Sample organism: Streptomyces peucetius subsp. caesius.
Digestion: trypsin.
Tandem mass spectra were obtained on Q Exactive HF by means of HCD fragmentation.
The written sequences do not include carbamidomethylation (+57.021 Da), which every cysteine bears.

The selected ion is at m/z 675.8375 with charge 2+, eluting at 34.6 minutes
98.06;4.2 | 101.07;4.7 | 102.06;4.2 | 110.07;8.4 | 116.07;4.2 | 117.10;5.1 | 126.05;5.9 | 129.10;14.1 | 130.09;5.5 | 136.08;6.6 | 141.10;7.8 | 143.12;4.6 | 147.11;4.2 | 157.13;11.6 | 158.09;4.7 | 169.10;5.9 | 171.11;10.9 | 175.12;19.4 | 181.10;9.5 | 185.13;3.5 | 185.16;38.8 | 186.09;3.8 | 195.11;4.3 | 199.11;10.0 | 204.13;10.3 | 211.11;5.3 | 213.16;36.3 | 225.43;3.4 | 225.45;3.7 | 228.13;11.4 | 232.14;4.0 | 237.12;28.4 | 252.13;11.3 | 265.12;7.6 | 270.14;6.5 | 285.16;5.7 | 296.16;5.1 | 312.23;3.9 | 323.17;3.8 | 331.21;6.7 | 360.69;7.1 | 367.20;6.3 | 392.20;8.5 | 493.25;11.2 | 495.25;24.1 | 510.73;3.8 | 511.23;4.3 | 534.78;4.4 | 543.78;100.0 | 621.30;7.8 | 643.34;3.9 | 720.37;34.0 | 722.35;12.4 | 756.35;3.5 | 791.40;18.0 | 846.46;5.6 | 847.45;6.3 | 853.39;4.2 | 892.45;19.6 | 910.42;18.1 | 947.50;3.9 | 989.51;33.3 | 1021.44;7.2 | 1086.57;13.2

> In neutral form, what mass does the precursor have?
In daltons, 1349.660, from (m/z − 1.00728) × 2.

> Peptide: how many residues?
12 residues.

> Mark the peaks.
175.12  y1
232.14  y2
331.21  y3
720.37  y6
360.69  y6^2
791.40  y7
892.45  y8
989.51  y9
495.25  y9^2
543.78  y10^2
265.12  b2
158.09  y1-NH3
534.78  y10-H2O^2
237.12  a2
141.10  internal AP-CO
169.10  internal AP
171.11  internal PT-CO
181.10  internal PT-H2O
195.11  internal PP
199.11  internal PT
252.13  internal PTA-H2O
270.14  internal PTA
296.16  internal PPT
367.20  internal PPTA
102.06  imm. E
136.08  imm. Y

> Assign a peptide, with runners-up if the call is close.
{"TYPPTAPYEVGR": "99%"}

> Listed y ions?
y1, y2, y3, y6, y7, y8, y9 and y10.

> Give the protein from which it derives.
UPF0336 protein OGH68_21630 (OGH68_21630, A0ABY6ICV5), residues 11 to 22.

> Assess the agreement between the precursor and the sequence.
The calculated m/z is 675.8381, so the error is -0.8 ppm.